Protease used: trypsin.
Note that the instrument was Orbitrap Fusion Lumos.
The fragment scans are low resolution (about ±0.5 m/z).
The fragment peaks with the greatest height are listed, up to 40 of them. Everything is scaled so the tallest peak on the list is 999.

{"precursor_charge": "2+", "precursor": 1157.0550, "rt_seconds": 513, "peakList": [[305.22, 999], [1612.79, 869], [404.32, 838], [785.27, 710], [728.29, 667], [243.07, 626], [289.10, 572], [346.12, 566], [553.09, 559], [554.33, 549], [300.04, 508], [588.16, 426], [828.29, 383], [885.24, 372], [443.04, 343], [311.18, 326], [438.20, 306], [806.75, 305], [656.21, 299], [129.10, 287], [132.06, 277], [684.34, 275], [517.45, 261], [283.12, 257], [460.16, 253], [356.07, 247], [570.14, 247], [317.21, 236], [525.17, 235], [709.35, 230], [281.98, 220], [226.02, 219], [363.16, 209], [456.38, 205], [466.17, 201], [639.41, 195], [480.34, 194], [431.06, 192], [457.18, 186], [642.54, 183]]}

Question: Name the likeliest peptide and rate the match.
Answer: NQGC(+57.02)QLPGSSHSFQGPNLVTGK (99%)

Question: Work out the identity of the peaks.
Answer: 129.10 y1-H2O, 226.02 b2-NH3, 243.07 b2, 281.98 b3-H2O, 283.12 b3-NH3, 300.04 b3, 305.22 y3, 404.32 y4, 443.04 b4-NH3, 460.16 b4, 517.45 y5, 570.14 b5-H2O, 588.16 b5, 684.34 b6-NH3, 728.29 y7, 785.27 y8, 806.75 y16²⁺, 1612.79 y16